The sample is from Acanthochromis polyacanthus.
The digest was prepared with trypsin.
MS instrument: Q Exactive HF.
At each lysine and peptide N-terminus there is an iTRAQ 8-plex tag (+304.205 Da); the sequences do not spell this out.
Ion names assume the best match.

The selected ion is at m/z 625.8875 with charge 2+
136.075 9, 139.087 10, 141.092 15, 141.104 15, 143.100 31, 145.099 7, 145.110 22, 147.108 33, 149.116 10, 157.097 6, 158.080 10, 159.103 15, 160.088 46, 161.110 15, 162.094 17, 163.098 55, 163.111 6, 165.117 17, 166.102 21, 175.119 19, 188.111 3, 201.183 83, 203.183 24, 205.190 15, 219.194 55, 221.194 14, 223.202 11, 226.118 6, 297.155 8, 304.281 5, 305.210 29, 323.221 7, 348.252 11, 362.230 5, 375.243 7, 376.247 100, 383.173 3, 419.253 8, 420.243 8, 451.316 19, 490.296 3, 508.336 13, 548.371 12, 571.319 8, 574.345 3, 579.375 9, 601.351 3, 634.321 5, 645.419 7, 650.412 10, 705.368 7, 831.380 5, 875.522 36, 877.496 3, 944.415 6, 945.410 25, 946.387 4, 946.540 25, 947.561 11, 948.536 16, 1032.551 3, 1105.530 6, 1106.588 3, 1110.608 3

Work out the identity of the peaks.
mz,ion
305.210,tag ion
348.252,a(1)
376.247,b(1)
451.316,y(1)
508.336,y(2)
579.375,y(3)
601.351,b(3)
650.412,y(4)
875.522,y(6)

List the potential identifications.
{"APQAAGK": "near certain, 99%"}

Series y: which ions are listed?
y1, y2, y3, y4 and y6.

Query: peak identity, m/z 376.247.
m/z 376.247: b(1), the first residue (A), charge 1+.

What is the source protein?
Obg-like ATPase 1 (OLA1, A0A3Q1HP37), residues 326 to 332 (shared; other genes: 1).

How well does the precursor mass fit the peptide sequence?
The theoretical m/z is 625.8875, which gives an error of 0.0 ppm.